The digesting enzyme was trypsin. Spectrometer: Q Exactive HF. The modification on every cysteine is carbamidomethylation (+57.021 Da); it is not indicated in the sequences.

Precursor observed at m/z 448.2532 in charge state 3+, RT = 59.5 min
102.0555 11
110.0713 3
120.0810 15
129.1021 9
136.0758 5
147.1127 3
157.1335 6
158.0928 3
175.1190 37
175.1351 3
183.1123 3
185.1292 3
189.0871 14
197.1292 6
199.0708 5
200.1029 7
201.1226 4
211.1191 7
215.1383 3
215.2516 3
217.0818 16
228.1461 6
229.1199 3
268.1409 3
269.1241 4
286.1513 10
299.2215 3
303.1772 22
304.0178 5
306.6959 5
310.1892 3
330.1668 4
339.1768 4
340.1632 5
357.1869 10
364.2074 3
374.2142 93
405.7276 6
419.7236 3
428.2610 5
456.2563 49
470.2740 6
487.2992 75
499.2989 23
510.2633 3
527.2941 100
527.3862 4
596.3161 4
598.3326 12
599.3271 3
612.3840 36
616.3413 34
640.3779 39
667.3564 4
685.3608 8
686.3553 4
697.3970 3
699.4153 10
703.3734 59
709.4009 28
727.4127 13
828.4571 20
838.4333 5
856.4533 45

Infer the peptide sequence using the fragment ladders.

The precursor appears at m/z 448.2532 with charge 3+; its neutral mass is 1341.738 Da.

y ladder, read from the C-terminal end, beginning with water plus a proton (19.018):
y1 175.1190: +156.1012 = R
y2 303.1772: +128.0582 = Q
y3 374.2142: +71.0370 = A
y4 487.2992: +113.0850 = L/I
y5 616.3413: +129.0421 = E
y6 703.3734: +87.0321 = S
Spacing between the final y ion and MH+: 639.37 = residues not identified by this step

b series | from N-terminus | start H+ (1.007):
b2 228.1461: +227.1388 = a gap, perhaps A + R, or L/I + N, or Q + V
b4 456.2563: +228.1102 = a gap, perhaps D + L/I, or E + V, or M + P
b5 527.2941: +71.0378 = A
b6 640.3779: +113.0838 = L/I
b7 727.4127: +87.0348 = S
b8 856.4533: +129.0406 = E

What the steps support is {227.1388}{228.1102}ALSELAQR; they leave the rest open. L stands for leucine or isoleucine, which have the same mass.

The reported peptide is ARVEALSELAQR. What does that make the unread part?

AR weighs 227.138, for the gap of 227.1388.
VE weighs 228.111, for the gap of 228.1102.
Whole peptide: calculated 1341.736 Da, measured 1341.738.

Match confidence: 0.99
Peak identities:
Imm-E	102.06
internal AL-CO	157.13
y1-NH3	158.09
y1	175.12
internal LS-H2O	183.11
internal AL	185.13
internal SE-CO	189.09
internal SE-H2O	199.07
internal AQ	200.10
internal LS	201.12
b2-NH3	211.12
internal SE	217.08
b2	228.15
internal VE	229.12
y2-NH3	286.15
a3	299.22
y2	303.18
b3-NH3	310.19
internal LSE	330.17
y3-NH3	357.19
b7 2+	364.21
y3	374.21
b8-H2O 2+	419.72
a4	428.26
b4	456.26
y4-NH3	470.27
y4	487.30
a5	499.30
b5-NH3	510.26
b5	527.29
y5-H2O	598.33
a6	612.38
y5	616.34
b6	640.38
y6-H2O	685.36
a7	699.42
y6	703.37
b7-H2O	709.40
b7	727.41
a8	828.46
b8	856.45